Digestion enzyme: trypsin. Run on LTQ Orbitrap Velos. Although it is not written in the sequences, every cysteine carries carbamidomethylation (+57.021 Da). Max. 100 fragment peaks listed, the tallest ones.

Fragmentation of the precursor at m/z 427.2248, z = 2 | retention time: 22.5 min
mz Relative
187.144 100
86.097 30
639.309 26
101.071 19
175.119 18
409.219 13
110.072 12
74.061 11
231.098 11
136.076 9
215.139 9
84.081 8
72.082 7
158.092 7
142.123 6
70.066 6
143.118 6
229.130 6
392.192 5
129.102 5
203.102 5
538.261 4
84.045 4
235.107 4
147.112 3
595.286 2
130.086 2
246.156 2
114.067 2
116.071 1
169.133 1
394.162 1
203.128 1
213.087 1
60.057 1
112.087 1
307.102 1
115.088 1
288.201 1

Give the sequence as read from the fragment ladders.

In neutral form, the 2+ precursor at m/z 427.2248 has a mass of 852.435 Da.

y ladder (C-terminus first), start = water + proton (19.018):
y1 175.119: +156.101 = R
y2 246.156: +71.037 = A
y3 409.219: +163.063 = Y
y4 538.261: +129.042 = E
y5 639.309: +101.048 = T
The last y ion falls 214.13 short of MH+, which corresponds to tentatively L/I + T, order unknown

Together the steps give [gap 214.13]TEYAR, with each open stretch written as its mass.

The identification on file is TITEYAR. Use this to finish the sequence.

214.13 = TI (calculated 214.132)
Calculated mass 852.434 Da; observed 852.435 Da.

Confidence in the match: almost certain
Explained peaks:
74.061	a1
84.045	imm(E-H2O)
86.097	imm(L/I)
112.087	imm(R-NH3)
136.076	imm(Y)
158.092	y1-NH3
175.119	y1
187.144	a2
203.102	int. TE-CO
213.087	int. TE-H2O
215.139	b2
229.130	y2-NH3
231.098	int. TE
235.107	int. YA
246.156	y2
392.192	y3-NH3
394.162	int. TEY
409.219	y3
538.261	y4
639.309	y5